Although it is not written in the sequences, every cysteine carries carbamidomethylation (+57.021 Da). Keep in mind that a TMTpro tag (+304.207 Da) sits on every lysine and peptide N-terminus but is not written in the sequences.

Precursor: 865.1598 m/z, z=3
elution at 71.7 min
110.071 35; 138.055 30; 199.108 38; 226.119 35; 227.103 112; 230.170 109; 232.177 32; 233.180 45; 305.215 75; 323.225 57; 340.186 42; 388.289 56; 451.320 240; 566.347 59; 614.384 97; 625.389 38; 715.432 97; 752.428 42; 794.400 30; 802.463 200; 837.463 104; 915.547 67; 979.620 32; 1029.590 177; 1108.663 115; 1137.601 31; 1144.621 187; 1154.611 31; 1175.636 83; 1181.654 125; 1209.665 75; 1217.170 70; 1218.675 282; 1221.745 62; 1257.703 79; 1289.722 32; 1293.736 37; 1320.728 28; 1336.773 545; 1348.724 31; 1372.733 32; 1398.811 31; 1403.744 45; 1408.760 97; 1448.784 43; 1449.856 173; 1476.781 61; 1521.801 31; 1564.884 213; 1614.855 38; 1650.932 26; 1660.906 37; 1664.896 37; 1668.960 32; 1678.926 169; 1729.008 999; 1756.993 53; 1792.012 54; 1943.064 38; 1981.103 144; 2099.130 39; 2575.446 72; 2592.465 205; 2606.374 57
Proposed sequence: NKQELDIN[Deamidated]NISTYK 98%
Modified residues: deamidation on N8 | Molecular formula: C96[13C]21H192N22[15N]6O36 | Calculated mass: 2592.4581 Da | Error: -0.2 ppm | Share of listed intensity explained: 42% | Bond coverage: 11 of 13 | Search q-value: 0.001 | Measured neutral mass: 2592.458 Da | Order not fixed by the main ion series: N1-Q3
Peak annotations:
mz,ion
305.215,tag ion
451.320,y1
614.384,y2
715.432,y3
802.463,y4
915.547,y5
979.620,b3
1029.590,y6
1108.663,b4
1144.621,y7
1221.745,b5
1257.703,y8
1336.773,b6
1372.733,y9
1449.856,b7
1564.884,b8
1614.855,y11
1650.932,a9
1660.906,b9-H2O
1678.926,b9
1792.012,b10

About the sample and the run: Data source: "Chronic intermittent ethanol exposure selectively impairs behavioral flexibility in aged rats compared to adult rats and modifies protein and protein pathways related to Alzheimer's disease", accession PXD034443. Derived from Rattus norvegicus. Experimental condition: material: hippocampus; time: young adult (8 weeks old at start); tmt mix: ethanol gavage and water gavage rats; fraction: 3. Digestion protease: trypsin. Instrument: Q Exactive HF.